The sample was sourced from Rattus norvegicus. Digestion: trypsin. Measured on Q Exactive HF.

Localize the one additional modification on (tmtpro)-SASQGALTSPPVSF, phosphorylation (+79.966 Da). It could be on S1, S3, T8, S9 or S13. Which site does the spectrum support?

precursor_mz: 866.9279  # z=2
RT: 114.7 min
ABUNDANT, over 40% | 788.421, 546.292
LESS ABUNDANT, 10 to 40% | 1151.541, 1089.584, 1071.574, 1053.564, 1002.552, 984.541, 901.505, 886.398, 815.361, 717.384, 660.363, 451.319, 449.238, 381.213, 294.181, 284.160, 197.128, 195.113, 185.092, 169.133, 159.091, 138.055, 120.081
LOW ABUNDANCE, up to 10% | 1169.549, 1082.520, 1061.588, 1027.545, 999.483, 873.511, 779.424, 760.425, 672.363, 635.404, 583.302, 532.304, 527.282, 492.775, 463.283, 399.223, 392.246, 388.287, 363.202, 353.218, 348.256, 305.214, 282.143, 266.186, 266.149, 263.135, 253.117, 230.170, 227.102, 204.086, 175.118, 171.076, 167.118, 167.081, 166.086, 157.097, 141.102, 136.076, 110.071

It sits on S3: (tmtpro)-SAS(ph)QGALTSPPVSF. The site that agrees with b1 at 392.246 and b2 at 463.283 is S3 and not S1. What is seen for b5 at 815.361, b6 at 886.398 and b7 at 999.483 fits S3 and does not fit T8. When tested against b5 at 815.361, b6 at 886.398 and b7 at 999.483, the placement at S3 holds and the placement at S9 does not.

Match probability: 99%
What each peak is:
mz,ion
166.086,y1
253.117,y2
449.238,y4
546.292,y5
392.246,b1
463.283,b2
815.361,b5
886.398,b6
999.483,b7
532.304,b3-98
660.363,b4-98
717.384,b5-98
788.421,b6-98
901.505,b7-98
1002.552,b8-98
1082.520,b8-18
1089.584,b9-98
1169.549,b9-18
157.097,internal-SP-28
167.081,internal-SP-18
167.118,internal-PP-28
169.133,internal-PV-28
185.092,internal-SP
195.113,internal-PP
197.128,internal-PV
266.149,internal-PVS-18
282.143,internal-SPP
284.160,internal-PVS
294.181,internal-PPV
381.213,internal-SPPV
399.223,internal-LTSP
120.081,immonium F
305.214,whole tag